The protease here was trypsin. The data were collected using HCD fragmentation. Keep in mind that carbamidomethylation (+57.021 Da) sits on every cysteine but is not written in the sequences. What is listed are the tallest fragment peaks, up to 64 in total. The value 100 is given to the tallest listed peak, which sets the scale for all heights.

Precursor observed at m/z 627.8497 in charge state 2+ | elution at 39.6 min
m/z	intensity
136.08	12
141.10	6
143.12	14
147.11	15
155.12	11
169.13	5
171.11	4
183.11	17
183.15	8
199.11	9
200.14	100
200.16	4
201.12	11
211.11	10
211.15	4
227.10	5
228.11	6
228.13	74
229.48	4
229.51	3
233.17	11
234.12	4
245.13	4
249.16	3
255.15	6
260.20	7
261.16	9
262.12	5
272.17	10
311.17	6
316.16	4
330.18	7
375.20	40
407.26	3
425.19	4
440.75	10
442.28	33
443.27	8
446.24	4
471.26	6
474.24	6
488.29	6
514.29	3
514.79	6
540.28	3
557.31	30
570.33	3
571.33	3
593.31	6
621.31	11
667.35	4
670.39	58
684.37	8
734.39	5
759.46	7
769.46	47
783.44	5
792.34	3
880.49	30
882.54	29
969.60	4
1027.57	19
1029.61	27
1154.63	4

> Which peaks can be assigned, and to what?
y1+ +K at 147.11, y2+ +I at 260.20, y3+ +F at 407.26, y4+ +Y at 570.33, y5+ +N at 684.37, y6+ +V at 783.44, y7+ +P at 880.49, y7++ at 440.75, y8+ +F at 1027.57, y8++ at 514.29, b2+ +NI at 228.13, b3+ +F at 375.20, b2-NH3+ at 211.11, a2+ at 200.14, int(IF-CO) at 233.17, int(FP) at 245.13, int(IF) at 261.16, int(PVN) at 311.17, int(PVNYF) at 621.31, int(PVNYFI) at 734.39, imm. Y at 136.08

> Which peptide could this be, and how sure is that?
NIFPVNYFIK
Est. probability: 0.99
Competing matches: -

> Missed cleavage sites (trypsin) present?
None present.

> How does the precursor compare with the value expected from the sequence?
Expected m/z 627.8477; deviation +3.2 ppm.